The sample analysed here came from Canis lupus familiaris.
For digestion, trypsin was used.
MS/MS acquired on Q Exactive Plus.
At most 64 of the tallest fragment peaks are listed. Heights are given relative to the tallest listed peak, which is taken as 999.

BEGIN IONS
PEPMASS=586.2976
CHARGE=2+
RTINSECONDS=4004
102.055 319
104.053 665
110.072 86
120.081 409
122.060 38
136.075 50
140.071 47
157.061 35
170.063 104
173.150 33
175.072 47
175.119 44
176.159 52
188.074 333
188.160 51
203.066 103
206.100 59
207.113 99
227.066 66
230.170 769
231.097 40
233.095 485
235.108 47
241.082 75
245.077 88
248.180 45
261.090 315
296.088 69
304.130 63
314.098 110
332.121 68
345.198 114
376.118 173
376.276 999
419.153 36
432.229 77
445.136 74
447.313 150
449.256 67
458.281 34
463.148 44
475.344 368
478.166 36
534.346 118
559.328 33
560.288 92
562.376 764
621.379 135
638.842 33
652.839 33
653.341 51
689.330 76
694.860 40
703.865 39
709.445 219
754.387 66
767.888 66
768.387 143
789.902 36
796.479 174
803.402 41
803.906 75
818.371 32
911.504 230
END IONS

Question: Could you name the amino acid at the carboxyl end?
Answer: The residue is lysine (K).

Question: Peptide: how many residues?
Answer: A total of 8 residues.

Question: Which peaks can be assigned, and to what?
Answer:
- y1, 376.276
- y2, 475.344
- y3, 562.376
- y4, 709.445
- y5, 796.479
- y6, 911.504
- b2, 261.090
- b3, 376.118
- b4, 463.148
- b4-18, 445.136
- a2, 233.095
- internal DS-28, 175.072
- internal DS, 203.066
- internal SF-28, 207.113
- internal ED-18, 227.066
- internal SF, 235.108
- internal ED, 245.077
- immonium E, 102.055
- immonium M, 104.053
- immonium F, 120.081
- tag ion, 230.170

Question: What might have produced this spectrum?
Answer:
  MEDSFSVK(tmt), almost certain